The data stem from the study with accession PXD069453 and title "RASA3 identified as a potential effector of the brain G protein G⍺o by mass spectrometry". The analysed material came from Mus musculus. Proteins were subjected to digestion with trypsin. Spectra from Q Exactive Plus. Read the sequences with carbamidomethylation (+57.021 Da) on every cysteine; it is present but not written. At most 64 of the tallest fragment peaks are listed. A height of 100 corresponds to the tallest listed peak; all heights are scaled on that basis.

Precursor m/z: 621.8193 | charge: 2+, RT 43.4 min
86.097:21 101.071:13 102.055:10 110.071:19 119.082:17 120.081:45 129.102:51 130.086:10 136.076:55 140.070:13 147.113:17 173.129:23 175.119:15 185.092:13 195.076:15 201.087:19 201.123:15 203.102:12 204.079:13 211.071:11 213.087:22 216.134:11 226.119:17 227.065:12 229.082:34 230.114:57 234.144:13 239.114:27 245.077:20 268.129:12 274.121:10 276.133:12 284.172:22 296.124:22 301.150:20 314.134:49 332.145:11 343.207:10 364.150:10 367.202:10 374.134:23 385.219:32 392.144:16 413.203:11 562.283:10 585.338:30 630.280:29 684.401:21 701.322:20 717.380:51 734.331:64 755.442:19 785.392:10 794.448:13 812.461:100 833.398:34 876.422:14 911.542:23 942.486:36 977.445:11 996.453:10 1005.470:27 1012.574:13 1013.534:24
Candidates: {"TQAPQPLGTDSK": "good"}
Chemical formula: C52H87N15O20; Mass error: -0.9 ppm; Protein match: Microtubule-associated serine/threonine-protein kinase 1 (Mast1, Q9R1L5); Position in protein: 1448-1459; Species: Mus musculus; Order not shown by the fragments: T1-Q2, P4-Q5, P6-D10
Interpreted peaks:
86.097 imm L/I
101.071 imm Q
129.102 y1-H2O+
130.086 y1-NH3+
147.113 y1+
213.087 b2-NH3+
216.134 y2-H2O+
230.114 b2+
234.144 y2+
301.150 b3+
332.145 y3-NH3+
562.283 y11-H2O++
717.380 y7+
942.486 y9+
1013.534 y10+